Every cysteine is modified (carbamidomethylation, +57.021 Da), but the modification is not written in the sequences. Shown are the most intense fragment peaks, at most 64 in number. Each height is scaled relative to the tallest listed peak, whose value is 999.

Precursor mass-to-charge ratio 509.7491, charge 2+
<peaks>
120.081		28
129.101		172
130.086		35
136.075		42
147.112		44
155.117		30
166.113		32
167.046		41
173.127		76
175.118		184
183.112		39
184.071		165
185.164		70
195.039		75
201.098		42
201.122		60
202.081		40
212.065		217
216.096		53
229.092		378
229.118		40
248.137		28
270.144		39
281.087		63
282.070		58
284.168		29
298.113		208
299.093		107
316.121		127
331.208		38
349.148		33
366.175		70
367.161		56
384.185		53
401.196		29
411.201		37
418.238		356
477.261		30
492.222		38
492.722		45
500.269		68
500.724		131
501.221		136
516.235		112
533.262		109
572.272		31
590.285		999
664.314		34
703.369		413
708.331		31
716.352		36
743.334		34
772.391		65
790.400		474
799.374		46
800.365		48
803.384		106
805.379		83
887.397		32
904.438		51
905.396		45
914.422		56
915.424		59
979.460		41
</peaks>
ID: NNSIGDSGVR
Conf.: 99%
Mods: none; Monoisotopic mass: 1017.4839 Da; Matched intensity: 66%
Ion assignments: 590.285 [y6], 790.400 [y8], 703.369 [y7], 229.092 [b2], 418.238 [y4], 212.065 [b2-NH3], 298.113 [b3-H2O], 175.118 [y1], 184.071 [internal-NS-H2O], 316.121 [b3], 516.235 [y5-NH3], 533.262 [y5], 299.093 [b3-NH3], 173.127 [internal-SI-CO], 772.391 [y8-H2O], 201.122 [internal-SI], 904.438 [y9], 201.098 [a2], 202.081 [internal-NS], 183.112 [internal-SI-H2O], 331.208 [y3], 572.272 [y6-H2O]

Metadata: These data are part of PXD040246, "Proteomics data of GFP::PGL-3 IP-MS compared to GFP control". The analysed material came from Caenorhabditis elegans. Recorded for this sample: material: embryos; treatment: heat stress (26 °C); extract: GFP-Trap immunoprecipitation. Proteolysis was carried out with trypsin. The measurements used Orbitrap Exploris 480 as the mass spectrometer and HCD for fragmentation.